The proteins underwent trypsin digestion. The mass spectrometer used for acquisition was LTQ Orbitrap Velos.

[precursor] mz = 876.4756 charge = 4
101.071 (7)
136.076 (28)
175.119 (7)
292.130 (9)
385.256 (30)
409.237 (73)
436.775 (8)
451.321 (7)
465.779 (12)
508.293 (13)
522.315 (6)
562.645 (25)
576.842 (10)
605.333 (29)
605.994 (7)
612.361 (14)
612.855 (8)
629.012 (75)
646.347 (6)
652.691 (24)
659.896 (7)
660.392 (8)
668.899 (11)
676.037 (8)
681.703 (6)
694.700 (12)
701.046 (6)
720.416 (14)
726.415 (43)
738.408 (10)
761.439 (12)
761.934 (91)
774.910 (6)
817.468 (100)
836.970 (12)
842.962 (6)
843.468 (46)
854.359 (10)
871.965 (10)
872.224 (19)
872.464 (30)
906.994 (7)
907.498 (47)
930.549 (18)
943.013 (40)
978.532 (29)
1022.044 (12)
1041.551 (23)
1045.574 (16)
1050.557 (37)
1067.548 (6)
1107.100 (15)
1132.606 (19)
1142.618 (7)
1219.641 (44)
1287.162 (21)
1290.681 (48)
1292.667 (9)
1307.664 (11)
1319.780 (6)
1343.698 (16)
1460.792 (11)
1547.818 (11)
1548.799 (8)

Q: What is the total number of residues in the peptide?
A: A total of 29 residues.

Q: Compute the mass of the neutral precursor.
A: Neutral mass = 4 × (m/z − 1.00728) = 3501.873 Da.

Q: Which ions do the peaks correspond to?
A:
  175.119 y1
  385.256 y3
  522.315 y4
  720.416 y6
  817.468 y7
  409.237 y7 2+
  930.549 y8
  465.779 y8 2+
  1045.574 y9
  1132.606 y10
  1219.641 y11
  1290.681 y12
  1460.792 y14
  1547.818 y15
  576.842 b6 2+
  612.361 b7 2+
  668.899 b8 2+
  726.415 b9 2+
  761.934 b10 2+
  843.468 b11 2+
  907.498 b12 2+
  943.013 b13 2+
  978.532 b14 2+
  1022.044 b15 2+
  1050.557 b16 2+
  1107.100 b17 2+
  1142.618 b18 2+
  1287.162 b21 2+
  1343.698 b22 2+
  1319.780 b8-NH3
  659.896 b8-H2O 2+
  660.392 b8-NH3 2+
  1041.551 b16-H2O 2+
  871.965 precursor-H2O 4+
  872.224 precursor-NH3 4+
  292.130 internal YQ
  101.071 immonium Q
  136.076 immonium Y

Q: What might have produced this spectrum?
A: (itraq8)-K(itraq8)ESAGAALDAYQAASGIASSDLPPTHPIR [99%]

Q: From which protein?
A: 14-3-3 domain-containing protein (PTTT1_LOCUS22223, A0A8J9X2B9), residues 137 to 165.

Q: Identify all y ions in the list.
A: y1, y3, y4, y6, y7, y8, y9, y10, y11, y12, y14 and y15.

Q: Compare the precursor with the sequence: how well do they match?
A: The theoretical m/z is 876.4742, which gives an error of +1.6 ppm.

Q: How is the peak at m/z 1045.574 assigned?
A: It is y9 at m/z 1045.574: the last 9 residues (DLPPTHPIR), charge 1+.